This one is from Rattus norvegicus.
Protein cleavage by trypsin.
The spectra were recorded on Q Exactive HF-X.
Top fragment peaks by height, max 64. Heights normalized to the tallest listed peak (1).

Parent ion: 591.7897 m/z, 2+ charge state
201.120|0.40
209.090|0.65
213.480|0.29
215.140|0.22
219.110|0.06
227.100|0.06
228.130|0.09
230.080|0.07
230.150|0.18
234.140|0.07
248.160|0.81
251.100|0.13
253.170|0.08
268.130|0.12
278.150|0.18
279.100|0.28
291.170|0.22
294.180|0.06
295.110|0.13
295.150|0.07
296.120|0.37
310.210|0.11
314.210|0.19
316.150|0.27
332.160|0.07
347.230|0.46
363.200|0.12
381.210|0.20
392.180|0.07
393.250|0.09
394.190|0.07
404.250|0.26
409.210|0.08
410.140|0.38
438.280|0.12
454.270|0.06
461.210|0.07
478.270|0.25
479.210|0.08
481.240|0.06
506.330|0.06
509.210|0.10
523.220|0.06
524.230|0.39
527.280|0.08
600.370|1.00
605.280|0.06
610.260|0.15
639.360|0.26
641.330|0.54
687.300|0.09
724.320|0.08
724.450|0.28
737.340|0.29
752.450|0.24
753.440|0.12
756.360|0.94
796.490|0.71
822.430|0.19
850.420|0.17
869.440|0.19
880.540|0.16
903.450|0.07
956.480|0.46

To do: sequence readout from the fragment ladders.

Precursor (2+) at m/z 591.7897: neutral mass 1181.565 Da.

y ladder as read from the C-terminus, with water plus a proton (19.018) as the base:
y2 248.160: +229.142 = maybe K + T; order not shown
y3 347.230: +99.070 = V
y4 478.270: +131.040 = M
y5 641.330: +163.060 = Y
y6 756.360: +115.030 = D
y7 869.440: +113.080 = L/I
y8 956.480: +87.040 = S
Going from the last y ion to the whole peptide (MH+): 226.09 = maybe E + P; order not shown

Result: [226.09]SLDYMV[229.142], incomplete where a mass is shown. Mass does not tell L from I, so L stands for either.

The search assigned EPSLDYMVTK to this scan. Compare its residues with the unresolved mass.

Gap 226.09 -> EP (226.095)
Gap 229.142 -> TK (229.143)
The whole peptide comes to 1181.564 Da, against 1181.565 measured.

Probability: 99%
Labelled peaks: 248.160: y2, 347.230: y3, 478.270: y4, 641.330: y5, 756.360: y6, 869.440: y7, 956.480: y8, 227.100: b2, 230.150: y2-H2O, 209.090: b2-H2O, 296.120: b3-H2O, 409.210: b4-H2O, 524.230: b5-H2O, 687.300: b6-H2O, 316.150: internal SLD, 392.180: internal LDY, 410.140: internal DYM, 479.210: internal SLDY, 509.210: internal DYMV, 523.220: internal LDYM